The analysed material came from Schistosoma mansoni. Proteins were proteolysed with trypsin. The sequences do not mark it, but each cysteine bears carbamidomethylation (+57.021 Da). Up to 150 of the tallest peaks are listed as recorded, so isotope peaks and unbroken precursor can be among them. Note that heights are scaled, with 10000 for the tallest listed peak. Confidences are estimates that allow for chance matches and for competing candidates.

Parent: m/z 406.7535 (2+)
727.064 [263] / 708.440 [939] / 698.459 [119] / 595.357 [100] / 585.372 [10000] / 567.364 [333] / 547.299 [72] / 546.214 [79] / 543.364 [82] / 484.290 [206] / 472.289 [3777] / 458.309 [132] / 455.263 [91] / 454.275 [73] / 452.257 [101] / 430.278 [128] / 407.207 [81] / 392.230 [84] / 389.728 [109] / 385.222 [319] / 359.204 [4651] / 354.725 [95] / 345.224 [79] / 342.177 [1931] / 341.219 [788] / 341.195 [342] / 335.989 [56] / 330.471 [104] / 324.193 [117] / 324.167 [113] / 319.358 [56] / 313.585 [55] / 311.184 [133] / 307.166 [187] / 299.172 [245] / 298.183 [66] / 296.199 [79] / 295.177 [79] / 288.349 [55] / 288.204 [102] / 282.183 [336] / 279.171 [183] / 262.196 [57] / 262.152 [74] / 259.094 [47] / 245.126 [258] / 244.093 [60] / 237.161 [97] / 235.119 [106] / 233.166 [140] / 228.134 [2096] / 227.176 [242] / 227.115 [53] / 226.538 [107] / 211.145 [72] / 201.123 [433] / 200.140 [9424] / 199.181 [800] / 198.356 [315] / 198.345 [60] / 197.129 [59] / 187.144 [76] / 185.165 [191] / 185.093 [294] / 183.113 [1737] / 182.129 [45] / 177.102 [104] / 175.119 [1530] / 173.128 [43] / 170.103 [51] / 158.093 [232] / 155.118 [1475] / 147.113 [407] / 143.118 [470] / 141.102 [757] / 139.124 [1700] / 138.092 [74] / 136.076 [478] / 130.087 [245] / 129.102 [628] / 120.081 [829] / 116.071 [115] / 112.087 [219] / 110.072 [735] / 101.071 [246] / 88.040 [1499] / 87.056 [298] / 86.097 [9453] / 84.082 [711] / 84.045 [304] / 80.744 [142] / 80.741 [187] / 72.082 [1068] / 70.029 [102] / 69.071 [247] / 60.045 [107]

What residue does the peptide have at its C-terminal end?
R, that is, arginine.

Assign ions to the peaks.
y1 at 175.12; y2 at 262.15; y3 at 359.20; y4 at 472.29; y5 at 585.37; y6 at 698.46; b2 at 228.13; b3 at 341.22; y1-NH3 at 158.09; y2-NH3 at 245.13; y3-H2O at 341.20; y3-NH3 at 342.18; y4-H2O at 454.28; y4-NH3 at 455.26; y5-H2O at 567.36; b3-NH3 at 324.19; a1 at 87.06; a2 at 200.14; PS internal at 185.09; IL-CO internal at 199.18; IP internal at 211.15; IL internal at 227.18; Imm-S at 60.05; Imm-L/I at 86.10; Imm-R-NH3 at 112.09

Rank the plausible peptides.
NILIPSR
Probability correct: 0.99

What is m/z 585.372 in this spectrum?
Assignment for m/z 585.372: y5, i.e. the last 5 residues (LIPSR), charge 1+.

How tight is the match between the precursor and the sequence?
The computed m/z is 406.7531; the error is therefore +1.1 ppm.

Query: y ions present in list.
y1, y2, y3, y4, y5 and y6.